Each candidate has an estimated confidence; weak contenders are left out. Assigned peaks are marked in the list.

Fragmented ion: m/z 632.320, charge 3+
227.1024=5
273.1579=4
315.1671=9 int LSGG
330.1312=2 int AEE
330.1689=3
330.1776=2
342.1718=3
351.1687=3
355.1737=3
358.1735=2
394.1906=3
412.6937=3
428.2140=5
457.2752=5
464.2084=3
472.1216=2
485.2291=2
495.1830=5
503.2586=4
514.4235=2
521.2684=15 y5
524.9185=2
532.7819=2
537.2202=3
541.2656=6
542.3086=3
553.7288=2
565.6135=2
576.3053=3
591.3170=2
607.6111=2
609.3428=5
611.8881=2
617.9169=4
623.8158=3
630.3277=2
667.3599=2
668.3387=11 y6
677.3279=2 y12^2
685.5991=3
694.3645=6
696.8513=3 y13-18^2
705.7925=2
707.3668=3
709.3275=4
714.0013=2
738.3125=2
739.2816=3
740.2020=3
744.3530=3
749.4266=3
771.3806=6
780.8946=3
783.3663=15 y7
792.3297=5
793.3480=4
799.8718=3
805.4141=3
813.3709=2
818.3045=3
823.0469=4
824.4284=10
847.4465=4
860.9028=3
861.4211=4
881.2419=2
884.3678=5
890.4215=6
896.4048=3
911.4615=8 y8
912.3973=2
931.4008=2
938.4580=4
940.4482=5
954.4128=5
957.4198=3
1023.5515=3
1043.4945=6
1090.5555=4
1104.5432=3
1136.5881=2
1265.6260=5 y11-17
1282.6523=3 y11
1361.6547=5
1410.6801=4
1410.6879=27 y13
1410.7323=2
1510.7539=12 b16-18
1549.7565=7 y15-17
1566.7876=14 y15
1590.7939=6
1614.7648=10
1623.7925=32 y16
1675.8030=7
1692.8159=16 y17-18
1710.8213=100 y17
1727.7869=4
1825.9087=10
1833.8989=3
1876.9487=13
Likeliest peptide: ALSGGVGAEELKDFPGYGK
Certainty: very strong
Mods: none
Monoisotopic mass: 1893.9472 Da
Explained intensity: 48%
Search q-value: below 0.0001
Residues the ladder does not order: A1-L2, G5-V6, E9-L11, P15-K19

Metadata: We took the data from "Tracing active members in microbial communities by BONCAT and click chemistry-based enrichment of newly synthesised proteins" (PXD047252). Species listed for the study: Saccharomyces cerevisiae and Escherichia coli str. K-12 substr. W3110. Sample conditions: extract: newly synthesised protein eluate (amino acid-blocked streptavidin beads). Digestion of the proteins employed trypsin. Spectra were acquired on Bruker Daltonics timsTOF series.